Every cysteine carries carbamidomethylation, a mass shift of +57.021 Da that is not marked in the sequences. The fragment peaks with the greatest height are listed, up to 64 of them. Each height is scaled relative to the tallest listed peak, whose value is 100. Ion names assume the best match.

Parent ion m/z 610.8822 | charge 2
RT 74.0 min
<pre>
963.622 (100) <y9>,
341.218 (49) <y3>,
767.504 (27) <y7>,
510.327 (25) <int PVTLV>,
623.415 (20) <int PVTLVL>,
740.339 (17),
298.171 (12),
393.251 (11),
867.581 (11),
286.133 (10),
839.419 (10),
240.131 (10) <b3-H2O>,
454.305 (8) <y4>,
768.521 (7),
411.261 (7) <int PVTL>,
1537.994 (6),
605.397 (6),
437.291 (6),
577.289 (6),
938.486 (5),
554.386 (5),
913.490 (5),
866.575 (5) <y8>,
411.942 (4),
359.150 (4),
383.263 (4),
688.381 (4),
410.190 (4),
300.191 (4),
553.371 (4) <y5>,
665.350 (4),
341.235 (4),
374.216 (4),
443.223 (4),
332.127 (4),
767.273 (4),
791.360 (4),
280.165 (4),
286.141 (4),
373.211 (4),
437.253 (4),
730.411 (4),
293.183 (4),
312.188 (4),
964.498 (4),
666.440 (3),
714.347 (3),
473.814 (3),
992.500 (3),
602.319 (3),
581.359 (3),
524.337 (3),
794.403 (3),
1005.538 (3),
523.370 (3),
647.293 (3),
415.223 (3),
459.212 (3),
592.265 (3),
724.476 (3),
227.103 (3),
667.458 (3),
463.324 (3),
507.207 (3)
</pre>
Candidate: GTVPVTLVLPPK
Estimated confidence: very high
Mods: none; Intensity explained: 50%; Protein's organism: Schizosaccharomyces pombe; Measured neutral mass: 1219.750 Da; Residues whose order the peaks leave open: G1-V3, T6-L7, P10-K12

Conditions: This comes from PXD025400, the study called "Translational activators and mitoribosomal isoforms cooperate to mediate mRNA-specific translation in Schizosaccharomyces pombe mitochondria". The sample comes from Schizosaccharomyces pombe 927. Recorded for this sample: material: mitochondria; extract: anti-cMyc immunoprecipitate. Proteins were subjected to digestion with trypsin. Instrument for these spectra: timsTOF Pro.